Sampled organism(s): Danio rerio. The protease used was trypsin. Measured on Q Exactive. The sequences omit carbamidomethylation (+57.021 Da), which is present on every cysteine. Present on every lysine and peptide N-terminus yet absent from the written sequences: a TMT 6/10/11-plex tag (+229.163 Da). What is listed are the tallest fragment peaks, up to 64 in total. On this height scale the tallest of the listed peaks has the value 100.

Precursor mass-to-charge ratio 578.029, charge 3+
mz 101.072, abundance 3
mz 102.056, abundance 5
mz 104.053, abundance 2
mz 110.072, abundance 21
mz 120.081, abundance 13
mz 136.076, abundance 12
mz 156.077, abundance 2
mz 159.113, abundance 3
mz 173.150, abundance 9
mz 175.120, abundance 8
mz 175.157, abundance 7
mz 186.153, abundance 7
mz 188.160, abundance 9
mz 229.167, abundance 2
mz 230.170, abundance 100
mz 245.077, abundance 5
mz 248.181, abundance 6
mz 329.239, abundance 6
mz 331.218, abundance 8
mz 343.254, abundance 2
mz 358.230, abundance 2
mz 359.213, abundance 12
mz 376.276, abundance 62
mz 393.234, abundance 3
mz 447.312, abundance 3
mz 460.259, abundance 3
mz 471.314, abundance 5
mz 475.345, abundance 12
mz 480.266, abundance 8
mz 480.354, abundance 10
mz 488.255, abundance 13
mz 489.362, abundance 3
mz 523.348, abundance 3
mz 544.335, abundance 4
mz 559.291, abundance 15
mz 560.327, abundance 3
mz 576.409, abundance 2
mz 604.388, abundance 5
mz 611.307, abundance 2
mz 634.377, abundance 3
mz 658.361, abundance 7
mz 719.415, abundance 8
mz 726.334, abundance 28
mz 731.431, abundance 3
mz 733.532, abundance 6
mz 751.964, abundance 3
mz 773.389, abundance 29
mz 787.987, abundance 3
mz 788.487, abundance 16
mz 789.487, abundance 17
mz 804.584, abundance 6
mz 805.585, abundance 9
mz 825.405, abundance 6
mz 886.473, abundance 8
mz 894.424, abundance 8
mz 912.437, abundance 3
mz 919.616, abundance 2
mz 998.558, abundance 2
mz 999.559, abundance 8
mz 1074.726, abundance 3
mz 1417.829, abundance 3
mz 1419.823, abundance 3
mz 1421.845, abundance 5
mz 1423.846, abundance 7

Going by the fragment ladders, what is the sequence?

Precursor neutral mass is 1731.065 Da (m/z 578.029, charge state 3+).

y ions in order from the C-terminus, measured from water plus a proton (19.018):
y1 376.276: +357.258 = K(+229.16)
y2 733.532: +357.256 = K(+229.16)
y(n) 1074.726: +341.194 = a stretch that the mass alone does not identify
Beyond the last y ion, up to the whole peptide (MH+): 657.35 = a stretch that the mass alone does not identify

Take a proton (1.007) as the start and read the b series from the N-terminus:
b1 359.213: +358.206 = E with the terminal +229.16
b2 488.255: +129.042 = E
b3 559.291: +71.036 = A
b4 658.361: +99.070 = V
b5 773.389: +115.028 = D
b6 886.473: +113.084 = L/I
b7 999.559: +113.086 = L/I
The last b ion falls 714.50 short of MH+ minus water, which corresponds to tentatively K(+229.16) + K(+229.16)

Matched to EEAVDLLKK, 1731.075 Da calc. Caveat: nothing in these steps tells L from I.

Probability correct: 0.99
Annotated peaks: 230.170 is cleaved tag; 376.276 is y1; 773.389 is b5; 559.291 is b3; 488.255 is b2; 359.213 is b1; 480.354 is y4 2+; 886.473 is b6; 999.559 is b7; 331.218 is a1; 658.361 is b4; 733.532 is y2; 102.056 is Imm-E; 460.259 is a2; 1074.726 is y5
Probable second peptide in the scan: YSMDVSVDEVK [z=3] - 475.345 is y2; 480.266 is b2; 604.388 is y3; 611.307 is b3; 719.415 is y4; 726.334 is b4; 825.405 is b5; 912.437 is b6